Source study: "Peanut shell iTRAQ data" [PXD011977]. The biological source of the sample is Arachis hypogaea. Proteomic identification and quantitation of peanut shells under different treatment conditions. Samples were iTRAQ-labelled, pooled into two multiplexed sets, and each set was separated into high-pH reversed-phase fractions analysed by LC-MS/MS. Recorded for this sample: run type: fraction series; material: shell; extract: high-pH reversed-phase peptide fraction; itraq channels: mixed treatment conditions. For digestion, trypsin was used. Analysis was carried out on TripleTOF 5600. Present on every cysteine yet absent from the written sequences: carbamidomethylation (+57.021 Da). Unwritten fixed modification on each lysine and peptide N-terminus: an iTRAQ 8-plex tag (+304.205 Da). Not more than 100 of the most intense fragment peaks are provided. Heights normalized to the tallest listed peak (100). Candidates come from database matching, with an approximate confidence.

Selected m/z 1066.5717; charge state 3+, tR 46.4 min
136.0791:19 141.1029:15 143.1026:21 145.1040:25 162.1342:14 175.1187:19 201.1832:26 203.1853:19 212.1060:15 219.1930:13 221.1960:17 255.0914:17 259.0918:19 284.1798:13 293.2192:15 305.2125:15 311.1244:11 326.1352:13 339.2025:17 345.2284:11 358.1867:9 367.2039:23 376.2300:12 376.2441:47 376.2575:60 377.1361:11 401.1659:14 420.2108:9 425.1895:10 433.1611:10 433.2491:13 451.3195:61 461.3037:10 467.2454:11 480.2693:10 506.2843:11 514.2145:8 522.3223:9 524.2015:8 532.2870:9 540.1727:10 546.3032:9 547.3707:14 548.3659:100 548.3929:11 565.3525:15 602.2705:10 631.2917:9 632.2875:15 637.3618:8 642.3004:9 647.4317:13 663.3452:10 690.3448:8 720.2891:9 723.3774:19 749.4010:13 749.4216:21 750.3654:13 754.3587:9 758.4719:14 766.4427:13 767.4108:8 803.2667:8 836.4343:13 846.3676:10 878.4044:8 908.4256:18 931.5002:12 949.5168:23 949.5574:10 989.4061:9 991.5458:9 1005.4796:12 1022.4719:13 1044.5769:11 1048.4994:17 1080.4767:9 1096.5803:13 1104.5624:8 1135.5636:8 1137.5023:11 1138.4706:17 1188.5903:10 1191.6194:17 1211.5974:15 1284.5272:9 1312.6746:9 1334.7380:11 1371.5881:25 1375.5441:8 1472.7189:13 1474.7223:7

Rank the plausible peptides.
APEFSLFDTCYDLSGQTSVQVPK (prob. 0.99)

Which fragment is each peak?
ion	m/z
y1	451.32
y2	548.37
y3	647.43
y10	1334.74
b1	376.24
b4	749.40
b5	836.43
b6	949.52
b7	1096.58
b8	1211.60
b9	1312.67
y4-NH3	758.47
b6-H2O	931.50
internal DTCY	540.17